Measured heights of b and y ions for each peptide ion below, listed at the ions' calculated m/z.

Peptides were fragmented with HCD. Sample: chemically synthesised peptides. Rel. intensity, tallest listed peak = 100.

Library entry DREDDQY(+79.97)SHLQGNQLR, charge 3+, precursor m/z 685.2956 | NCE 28
    175.119 [15.3%] y1
    272.135 [3.1%] b2
    288.203 [4.1%] y2
    401.178 [4.1%] b3
    483.267 [27.6%] y8(2+)
    516.205 [19.4%] b4
    526.783 [9.2%] y9(2+)
    587.326 [49.0%] y5
    613.709 [92.9%] b9(2+)
    631.232 [31.6%] b5
    648.298 [9.2%] y10(2+)
    670.251 [45.9%] b10(2+)
    712.328 [22.4%] y11(2+)
    715.385 [100.0%] y6
    734.280 [42.9%] b11(2+)
    759.290 [11.2%] b6
    762.791 [5.1%] b12(2+)
    769.841 [23.5%] y12(2+)
    819.813 [8.2%] b13(2+)
    827.354 [11.2%] y13(2+)
    828.469 [56.1%] y7
    883.842 [24.5%] b14(2+)
    891.876 [13.3%] y14(2+)
    940.384 [13.3%] b15(2+)
    965.528 [4.1%] y8
    1002.320 [11.2%] b7
    1052.560 [5.1%] y9
    1089.352 [19.4%] b8
    1226.411 [4.1%] b9

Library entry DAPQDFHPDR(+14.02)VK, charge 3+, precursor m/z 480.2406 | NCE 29
    147.113 [2.4%] y1
    187.071 [13.1%] b2
    314.692 [22.6%] y5(2+)
    383.222 [4.8%] y6(2+)
    416.298 [4.8%] y3
    456.756 [9.5%] y7(2+)
    514.270 [14.3%] y8(2+)
    578.299 [23.8%] y9(2+)
    597.270 [6.0%] b10(2+)
    626.825 [100.0%] y10(2+)
    628.378 [39.3%] y5
    765.437 [6.0%] y6
    912.505 [2.4%] y7
    1027.532 [4.8%] y8

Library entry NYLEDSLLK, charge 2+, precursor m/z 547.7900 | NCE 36
    147.113 [35.0%] y1
    260.197 [53.0%] y2
    278.114 [31.0%] b2
    373.281 [14.0%] y3
    391.198 [19.0%] b3
    460.313 [41.0%] y4
    575.340 [36.0%] y5
    704.383 [96.0%] y6
    817.467 [100.0%] y7
    980.530 [6.0%] y8

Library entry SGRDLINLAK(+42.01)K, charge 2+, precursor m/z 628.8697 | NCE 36
    147.113 [37.0%] y1
    301.162 [7.0%] b3
    317.218 [100.0%] y2
    378.704 [14.0%] b7(2+)
    388.255 [28.0%] y3
    416.189 [16.0%] b4
    435.246 [6.0%] b8(2+)
    501.340 [7.0%] y4
    529.273 [14.0%] b5
    615.382 [14.0%] y5
    642.357 [25.0%] b6
    756.400 [82.0%] b7
    869.484 [45.0%] b8
    940.521 [93.0%] b9
    956.578 [4.0%] y8
    1110.627 [30.0%] b10

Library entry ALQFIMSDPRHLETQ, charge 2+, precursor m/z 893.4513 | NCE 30
    147.076 [9.0%] y1
    185.128 [9.0%] b2
    248.124 [4.0%] y2
    313.187 [37.0%] b3
    460.255 [27.0%] b4
    573.340 [9.0%] b5
    607.285 [2.0%] y10(2+)
    627.310 [2.0%] y5
    648.830 [2.0%] b11(2+)
    663.827 [3.0%] y11(2+)
    704.380 [1.0%] b6
    705.372 [2.0%] b12(2+)
    737.361 [6.0%] y12(2+)
    769.893 [6.0%] b13(2+)
    783.411 [2.0%] y6
    801.391 [6.0%] y13(2+)
    820.417 [4.0%] b14(2+)
    857.933 [2.0%] y14(2+)
    880.464 [100.0%] y7
    995.490 [3.0%] y8
    1082.522 [10.0%] y9
    1159.593 [1.0%] b10
    1213.563 [27.0%] y10
    1326.647 [13.0%] y11
    1473.715 [10.0%] y12
    1538.778 [1.0%] b13